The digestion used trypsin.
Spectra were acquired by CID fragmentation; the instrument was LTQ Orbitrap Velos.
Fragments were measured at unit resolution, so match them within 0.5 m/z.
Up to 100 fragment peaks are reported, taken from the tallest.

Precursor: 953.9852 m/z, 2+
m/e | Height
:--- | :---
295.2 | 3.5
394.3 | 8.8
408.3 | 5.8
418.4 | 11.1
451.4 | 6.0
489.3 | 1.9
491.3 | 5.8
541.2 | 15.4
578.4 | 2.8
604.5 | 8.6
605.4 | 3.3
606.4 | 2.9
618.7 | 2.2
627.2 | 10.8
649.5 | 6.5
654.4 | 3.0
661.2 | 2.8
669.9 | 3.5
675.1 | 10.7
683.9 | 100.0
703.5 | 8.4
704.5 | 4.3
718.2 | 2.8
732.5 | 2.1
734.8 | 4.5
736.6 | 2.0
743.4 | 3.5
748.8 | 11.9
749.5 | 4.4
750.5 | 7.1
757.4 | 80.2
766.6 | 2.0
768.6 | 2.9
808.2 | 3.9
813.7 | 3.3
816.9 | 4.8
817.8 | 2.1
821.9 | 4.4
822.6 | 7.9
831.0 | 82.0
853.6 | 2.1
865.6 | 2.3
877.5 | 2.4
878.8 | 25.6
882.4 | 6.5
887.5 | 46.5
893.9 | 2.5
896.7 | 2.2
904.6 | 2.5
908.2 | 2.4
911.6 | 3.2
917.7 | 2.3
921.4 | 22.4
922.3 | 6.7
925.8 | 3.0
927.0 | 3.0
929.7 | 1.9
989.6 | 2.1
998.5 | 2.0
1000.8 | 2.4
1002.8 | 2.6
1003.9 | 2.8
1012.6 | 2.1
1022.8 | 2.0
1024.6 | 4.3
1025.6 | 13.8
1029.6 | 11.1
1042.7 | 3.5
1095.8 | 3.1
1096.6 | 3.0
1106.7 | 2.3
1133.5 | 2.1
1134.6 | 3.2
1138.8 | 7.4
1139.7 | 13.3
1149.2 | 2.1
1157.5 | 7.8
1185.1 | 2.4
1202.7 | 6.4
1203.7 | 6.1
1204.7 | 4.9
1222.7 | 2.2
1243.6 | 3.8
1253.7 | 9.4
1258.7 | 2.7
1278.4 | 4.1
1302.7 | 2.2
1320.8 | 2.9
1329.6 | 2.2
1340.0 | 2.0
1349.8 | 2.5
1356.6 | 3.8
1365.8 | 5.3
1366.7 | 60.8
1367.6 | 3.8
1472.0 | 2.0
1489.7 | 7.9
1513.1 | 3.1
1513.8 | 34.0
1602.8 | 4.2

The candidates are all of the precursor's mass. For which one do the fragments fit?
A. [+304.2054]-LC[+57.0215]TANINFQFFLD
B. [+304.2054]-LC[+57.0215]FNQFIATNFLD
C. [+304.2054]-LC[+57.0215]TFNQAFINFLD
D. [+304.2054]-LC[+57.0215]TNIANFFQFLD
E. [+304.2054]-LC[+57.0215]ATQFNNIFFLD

[+304.2054]-LC[+57.0215]ATQFNNIFFLD, candidate E. The b and y ion matches total 10 for A, 6 for B, 8 for C, 6 for D and 20 for E.

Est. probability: 0.99
Peaks accounted for: 394.3: y3, 541.2: y4, 654.4: y5, 882.4: y7, 1029.6: y8, 1258.7: y10, 1329.6: y11, 1489.7: y12, 418.4: b1, 578.4: b2, 649.5: b3, 1025.6: b6, 1139.7: b7, 1253.7: b8, 1366.7: b9, 1513.8: b10, 1012.6: y8-NH3, 732.5: b4-H2O, 1349.8: b9-NH3, 1367.6: b9 M+1